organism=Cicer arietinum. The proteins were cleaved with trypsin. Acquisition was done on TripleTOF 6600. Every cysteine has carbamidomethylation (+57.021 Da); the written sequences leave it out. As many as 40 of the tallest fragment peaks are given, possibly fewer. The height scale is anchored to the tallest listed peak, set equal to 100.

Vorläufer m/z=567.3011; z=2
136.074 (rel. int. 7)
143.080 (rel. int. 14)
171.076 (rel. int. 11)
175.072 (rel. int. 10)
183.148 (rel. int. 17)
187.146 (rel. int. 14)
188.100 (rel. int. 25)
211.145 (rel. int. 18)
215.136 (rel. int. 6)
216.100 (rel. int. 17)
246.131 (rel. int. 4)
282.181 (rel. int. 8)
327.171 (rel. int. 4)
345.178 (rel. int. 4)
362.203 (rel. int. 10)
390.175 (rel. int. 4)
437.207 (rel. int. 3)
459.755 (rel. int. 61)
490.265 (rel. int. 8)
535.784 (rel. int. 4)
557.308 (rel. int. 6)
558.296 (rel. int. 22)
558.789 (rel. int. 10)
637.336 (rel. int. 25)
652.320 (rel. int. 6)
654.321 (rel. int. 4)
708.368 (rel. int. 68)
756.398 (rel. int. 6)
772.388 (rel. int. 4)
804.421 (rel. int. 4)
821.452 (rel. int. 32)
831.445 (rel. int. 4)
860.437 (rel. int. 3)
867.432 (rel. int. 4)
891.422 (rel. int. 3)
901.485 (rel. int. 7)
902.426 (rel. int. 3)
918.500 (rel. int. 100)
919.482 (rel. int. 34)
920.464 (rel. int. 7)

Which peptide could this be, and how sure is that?
NTPLAFQNTK (0.99)

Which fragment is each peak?
362.20 = y3+, 490.27 = y4+, 637.34 = y5+, 708.37 = y6+, 821.45 = y7+, 918.50 = y8+, 459.76 = y8++, 216.10 = b2+, 772.39 = b7+, 345.18 = y3-NH3+, 804.42 = y7-NH3+, 901.49 = y8-NH3+, 188.10 = a2+, 558.30 = parent-H2O++, 558.79 = parent-NH3++, 183.15 = int PL-CO, 211.15 = int PL, 282.18 = int PLA, 390.18 = int FQN, 557.31 = int PLAFQ

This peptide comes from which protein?
33 kDa subunit of oxygen evolving system of photosystem II (LOC101502182, A0A3Q7K742), residues 149 to 158.